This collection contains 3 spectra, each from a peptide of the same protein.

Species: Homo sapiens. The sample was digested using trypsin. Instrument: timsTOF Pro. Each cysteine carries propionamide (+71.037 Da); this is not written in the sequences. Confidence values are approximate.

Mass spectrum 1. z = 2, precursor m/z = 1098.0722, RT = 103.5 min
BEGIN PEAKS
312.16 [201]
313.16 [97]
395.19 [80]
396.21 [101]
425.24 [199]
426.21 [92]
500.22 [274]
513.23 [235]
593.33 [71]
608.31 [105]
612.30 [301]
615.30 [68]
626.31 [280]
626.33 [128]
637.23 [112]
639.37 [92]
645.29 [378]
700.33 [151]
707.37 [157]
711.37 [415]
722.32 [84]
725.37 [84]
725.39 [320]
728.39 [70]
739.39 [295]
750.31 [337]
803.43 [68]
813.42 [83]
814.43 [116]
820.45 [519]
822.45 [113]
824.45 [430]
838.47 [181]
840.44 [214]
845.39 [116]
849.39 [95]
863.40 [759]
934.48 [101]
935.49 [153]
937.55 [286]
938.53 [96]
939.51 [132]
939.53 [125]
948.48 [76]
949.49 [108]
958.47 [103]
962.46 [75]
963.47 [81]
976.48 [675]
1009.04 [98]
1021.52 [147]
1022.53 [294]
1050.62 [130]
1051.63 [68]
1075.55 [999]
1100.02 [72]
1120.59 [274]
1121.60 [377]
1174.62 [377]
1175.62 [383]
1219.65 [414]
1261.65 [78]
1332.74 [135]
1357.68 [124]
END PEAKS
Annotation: 312.16: internal-PVD, 425.24: internal-PVDI, 500.22: internal-PDCI, 637.23: b5, 639.37: internal-PVDILT, 722.32: a6, 750.31: b6, 820.45: y7, 845.39: b7-18, 863.40: b7, 934.48: y8, 948.48: a8, 958.47: b8-18, 976.48: b8, 1021.52: y9, 1075.55: b9, 1120.59: y10, 1121.60: y10 isotope, 1174.62: b10, 1175.62: b10 isotope, 1219.65: y11, 1261.65: b11, 1332.74: y12, 1357.68: b12-18
Best match: YSPDCIIIVVSNPVDILTY (confident)

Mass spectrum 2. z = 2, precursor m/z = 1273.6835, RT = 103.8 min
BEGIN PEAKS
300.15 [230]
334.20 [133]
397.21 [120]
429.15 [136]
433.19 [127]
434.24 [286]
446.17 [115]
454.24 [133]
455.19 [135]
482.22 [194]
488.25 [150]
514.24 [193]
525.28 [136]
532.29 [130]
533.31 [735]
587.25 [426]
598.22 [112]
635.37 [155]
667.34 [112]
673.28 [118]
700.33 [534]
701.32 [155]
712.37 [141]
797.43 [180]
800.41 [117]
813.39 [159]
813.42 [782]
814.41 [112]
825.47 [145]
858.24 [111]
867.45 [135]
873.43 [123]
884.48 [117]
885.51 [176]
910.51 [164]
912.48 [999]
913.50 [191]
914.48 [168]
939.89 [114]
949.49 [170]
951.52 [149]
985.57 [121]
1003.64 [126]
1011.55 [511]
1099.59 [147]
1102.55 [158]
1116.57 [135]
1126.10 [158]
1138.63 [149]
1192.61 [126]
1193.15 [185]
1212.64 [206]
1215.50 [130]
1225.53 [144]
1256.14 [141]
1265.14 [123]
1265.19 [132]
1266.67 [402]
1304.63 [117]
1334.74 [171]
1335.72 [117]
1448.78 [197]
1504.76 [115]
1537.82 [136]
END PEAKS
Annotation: 434.24: y3, 533.31: y4, 587.25: b5, 700.33: b6, 797.43: y6, 813.42: b7, 910.51: y7, 912.48: b8, 1011.55: b9, 1138.63: y9, 1212.64: b11, 1265.19: parent-17^2, 1334.74: y11, 1448.78: y12
Best match: SPDCIIIVVSNPVDILTYVTWK (probable)

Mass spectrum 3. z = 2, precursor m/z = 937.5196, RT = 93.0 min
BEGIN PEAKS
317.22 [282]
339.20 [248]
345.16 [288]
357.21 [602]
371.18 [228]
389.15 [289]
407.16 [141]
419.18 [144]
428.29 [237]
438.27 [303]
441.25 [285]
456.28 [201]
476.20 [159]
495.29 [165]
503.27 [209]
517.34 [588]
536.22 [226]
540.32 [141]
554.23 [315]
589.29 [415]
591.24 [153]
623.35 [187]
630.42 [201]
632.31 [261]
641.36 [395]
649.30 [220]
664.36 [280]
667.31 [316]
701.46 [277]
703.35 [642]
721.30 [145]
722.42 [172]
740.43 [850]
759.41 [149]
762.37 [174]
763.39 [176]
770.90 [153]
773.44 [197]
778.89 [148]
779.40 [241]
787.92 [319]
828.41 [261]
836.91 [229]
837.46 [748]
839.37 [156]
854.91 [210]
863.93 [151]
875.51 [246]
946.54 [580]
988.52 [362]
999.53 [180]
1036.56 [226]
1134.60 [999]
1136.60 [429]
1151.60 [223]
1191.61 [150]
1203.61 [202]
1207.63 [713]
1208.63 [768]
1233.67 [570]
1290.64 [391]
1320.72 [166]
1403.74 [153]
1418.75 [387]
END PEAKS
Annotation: 317.22: y3, 339.20: b4-18, 357.21: b4, 428.29: a5, 438.27: b5-18, 456.28: b5, 495.29: b6-18, 517.34: y5, 623.35: b7-18, 630.42: y6, 641.36: b7, 701.46: y7, 722.42: b8-18, 740.43: b8, 759.41: y15^2, 779.40: y16-17^2, 787.92: y16^2, 837.46: y17^2, 875.51: y8, 946.54: y9, 999.53: b11, 1134.60: y11, 1233.67: y12, 1418.75: y14
Best match: TVVGVGQVGMACAISILGK (confident)

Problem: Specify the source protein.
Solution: L-lactate dehydrogenase B chain (LDHB, P07195).

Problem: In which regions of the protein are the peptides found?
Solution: TVVGVGQVGMACAISILGK (25-43), YSPDCIIIVVSNPVDILTY (128-146), SPDCIIIVVSNPVDILTYVTWK (129-150).

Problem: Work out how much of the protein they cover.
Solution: 13%, that is 42 of 334 residues.